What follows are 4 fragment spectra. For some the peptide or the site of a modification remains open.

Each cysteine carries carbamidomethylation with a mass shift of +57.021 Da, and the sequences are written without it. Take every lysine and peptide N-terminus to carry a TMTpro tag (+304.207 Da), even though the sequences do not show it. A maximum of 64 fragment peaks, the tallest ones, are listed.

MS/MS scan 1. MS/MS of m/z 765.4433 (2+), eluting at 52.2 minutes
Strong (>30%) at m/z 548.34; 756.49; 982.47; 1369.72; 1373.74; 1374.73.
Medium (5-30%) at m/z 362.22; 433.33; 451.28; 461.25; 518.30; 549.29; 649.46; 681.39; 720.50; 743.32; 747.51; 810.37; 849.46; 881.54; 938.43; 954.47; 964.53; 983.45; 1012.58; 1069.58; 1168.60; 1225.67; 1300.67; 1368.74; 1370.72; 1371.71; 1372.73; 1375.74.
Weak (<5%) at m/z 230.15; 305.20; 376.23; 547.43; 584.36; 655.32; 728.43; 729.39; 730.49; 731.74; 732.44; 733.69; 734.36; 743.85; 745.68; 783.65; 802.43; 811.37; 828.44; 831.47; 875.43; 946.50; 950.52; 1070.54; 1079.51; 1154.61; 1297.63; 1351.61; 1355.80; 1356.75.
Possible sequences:
1) GVGYEATPK, firm
Mass error: -1.7 ppm
Observed mass: 1528.872 Da
Matched peaks: 362.22 b1; 451.28 y1; 461.25 b2; 518.30 b3; 548.34 y2; 549.29 y2 M+1; 649.46 y3; 681.39 b4; 720.50 y4; 756.49 parent-H2O++; 810.37 b5; 811.37 b5 M+1; 831.47 y5-H2O; 849.46 y5; 881.54 b6; 954.47 a7; 964.53 b7-H2O; 982.47 b7; 983.45 b7 M+1; 1012.58 y6; 1069.58 y7; 1070.54 y7 M+1; 1079.51 b8; 1168.60 y8

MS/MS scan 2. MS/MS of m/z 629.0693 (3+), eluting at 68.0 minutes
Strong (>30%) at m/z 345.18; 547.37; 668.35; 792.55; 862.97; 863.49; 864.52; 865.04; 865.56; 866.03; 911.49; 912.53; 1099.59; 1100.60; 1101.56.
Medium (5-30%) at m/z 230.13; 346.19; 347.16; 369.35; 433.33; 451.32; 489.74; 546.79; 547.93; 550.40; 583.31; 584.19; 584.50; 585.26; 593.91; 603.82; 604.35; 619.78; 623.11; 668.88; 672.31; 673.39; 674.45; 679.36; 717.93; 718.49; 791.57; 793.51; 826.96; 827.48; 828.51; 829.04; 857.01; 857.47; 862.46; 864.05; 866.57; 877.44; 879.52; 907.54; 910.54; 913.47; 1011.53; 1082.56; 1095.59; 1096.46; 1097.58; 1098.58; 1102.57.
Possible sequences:
1) KAGLDLEVK, firm
Mass error: -0.3 ppm
Observed mass: 1884.186 Da
Matched peaks: 369.35 b1++; 451.32 y1; 489.74 b4++; 547.37 b5++; 550.40 y2; 603.82 b6++; 623.11 parent-H2O+++; 668.35 b7++; 679.36 y3; 717.93 b8++; 791.57 b2-NH3; 792.55 y4; 793.51 y4 M+1; 865.56 b3; 907.54 y5

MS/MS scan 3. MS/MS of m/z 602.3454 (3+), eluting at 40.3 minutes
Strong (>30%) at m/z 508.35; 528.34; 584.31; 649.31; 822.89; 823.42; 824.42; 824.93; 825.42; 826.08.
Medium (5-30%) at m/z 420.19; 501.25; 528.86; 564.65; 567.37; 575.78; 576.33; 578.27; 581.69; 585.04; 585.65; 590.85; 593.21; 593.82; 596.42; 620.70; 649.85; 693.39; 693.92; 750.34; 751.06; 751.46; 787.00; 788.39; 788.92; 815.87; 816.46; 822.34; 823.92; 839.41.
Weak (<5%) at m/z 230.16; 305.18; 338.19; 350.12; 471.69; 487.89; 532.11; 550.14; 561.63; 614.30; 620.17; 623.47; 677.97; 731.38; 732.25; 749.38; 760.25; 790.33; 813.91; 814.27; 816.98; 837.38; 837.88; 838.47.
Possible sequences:
1) DSAGDKDGK, firm
Mass error: -0.3 ppm
Observed mass: 1804.014 Da
Matched peaks: 420.19 b1; 508.35 y2; 528.34 y4++; 578.27 b3; 596.42 parent-H2O+++; 614.30 y6++; 623.47 y3; 649.31 b7++; 677.97 b8++; 693.39 y8++; 750.34 b5

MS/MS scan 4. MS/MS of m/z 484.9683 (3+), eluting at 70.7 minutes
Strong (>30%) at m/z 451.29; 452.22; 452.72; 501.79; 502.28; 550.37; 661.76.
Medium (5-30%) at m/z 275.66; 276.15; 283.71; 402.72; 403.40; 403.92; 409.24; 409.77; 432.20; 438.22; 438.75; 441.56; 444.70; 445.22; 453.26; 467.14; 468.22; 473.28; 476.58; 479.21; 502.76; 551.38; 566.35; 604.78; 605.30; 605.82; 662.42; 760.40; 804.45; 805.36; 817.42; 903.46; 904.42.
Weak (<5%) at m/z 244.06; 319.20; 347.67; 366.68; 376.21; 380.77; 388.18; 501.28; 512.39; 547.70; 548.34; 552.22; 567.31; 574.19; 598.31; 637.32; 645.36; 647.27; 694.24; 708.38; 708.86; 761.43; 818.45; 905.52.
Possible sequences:
1) AGLDLEVK, fair
2) VGLDDVVK, speculative
Different peptides fit this precursor.
Observed mass: 1451.883 Da
Matched peaks, assuming the first: 275.66 y2++; 376.21 b1; 451.29 y1; 452.22 b6++; 479.21 parent-H2O+++; 502.28 b7++; 550.37 y2; 551.38 y2 M+1; 662.42 y3-NH3; 903.46 b6

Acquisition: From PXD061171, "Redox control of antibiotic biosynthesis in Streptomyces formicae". The sample originates from Streptomyces formicae. Sample details: material: whole-cell biomass; medium: SFM agar; time: 5 days growth. Digest: trypsin. MS/MS on Orbitrap Eclipse, fragmentation by CID. Fragment masses are of low resolution, good to about 0.5 m/z.